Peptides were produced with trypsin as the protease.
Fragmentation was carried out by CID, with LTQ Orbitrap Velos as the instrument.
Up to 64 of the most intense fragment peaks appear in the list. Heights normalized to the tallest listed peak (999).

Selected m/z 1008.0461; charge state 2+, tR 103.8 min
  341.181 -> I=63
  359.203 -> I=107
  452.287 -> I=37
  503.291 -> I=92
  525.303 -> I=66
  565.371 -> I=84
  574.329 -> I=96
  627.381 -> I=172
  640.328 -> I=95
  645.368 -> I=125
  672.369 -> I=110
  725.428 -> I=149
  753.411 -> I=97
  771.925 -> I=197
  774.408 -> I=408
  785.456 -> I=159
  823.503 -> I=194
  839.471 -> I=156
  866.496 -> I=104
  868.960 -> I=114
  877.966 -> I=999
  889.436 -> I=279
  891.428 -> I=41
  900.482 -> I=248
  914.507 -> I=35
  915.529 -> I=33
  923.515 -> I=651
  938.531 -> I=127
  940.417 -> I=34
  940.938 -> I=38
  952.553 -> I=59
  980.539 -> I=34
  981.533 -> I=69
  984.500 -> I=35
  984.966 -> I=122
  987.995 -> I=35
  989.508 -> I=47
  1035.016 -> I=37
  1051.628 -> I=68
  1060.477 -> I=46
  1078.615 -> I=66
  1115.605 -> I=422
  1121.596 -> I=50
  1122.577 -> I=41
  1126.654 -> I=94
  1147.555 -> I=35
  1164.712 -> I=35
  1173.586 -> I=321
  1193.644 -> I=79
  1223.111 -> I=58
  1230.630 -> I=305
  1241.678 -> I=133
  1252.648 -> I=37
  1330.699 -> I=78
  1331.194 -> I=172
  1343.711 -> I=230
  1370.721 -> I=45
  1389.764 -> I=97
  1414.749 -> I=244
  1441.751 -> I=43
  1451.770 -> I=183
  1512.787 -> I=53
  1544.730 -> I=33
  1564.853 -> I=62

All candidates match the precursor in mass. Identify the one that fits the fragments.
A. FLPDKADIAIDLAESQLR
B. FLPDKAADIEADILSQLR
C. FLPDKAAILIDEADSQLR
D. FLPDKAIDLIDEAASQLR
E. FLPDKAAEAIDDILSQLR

The answer is D. A count of matched b and y ions gives 9 for A, 8 for B, 7 for C, 19 for D and 7 for E.

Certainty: 99%
Matched peaks:
m/z 503.29: y4+
m/z 574.33: y5+
m/z 645.37: y6+
m/z 774.41: y7+
m/z 889.44: y8+
m/z 1115.61: y10+
m/z 1230.63: y11+
m/z 1343.71: y12+
m/z 1414.75: y13+
m/z 771.93: y14++
m/z 877.97: y16++
m/z 672.37: b6+
m/z 785.46: b7+
m/z 900.48: b8+
m/z 1126.65: b10+
m/z 1241.68: b11+
m/z 1370.72: b12+
m/z 1441.75: b13+
m/z 1512.79: b14+
m/z 984.50: y9-H2O+
m/z 868.96: y16-H2O++
m/z 341.18: internal PDK
m/z 525.30: internal PDKAI
m/z 640.33: internal PDKAID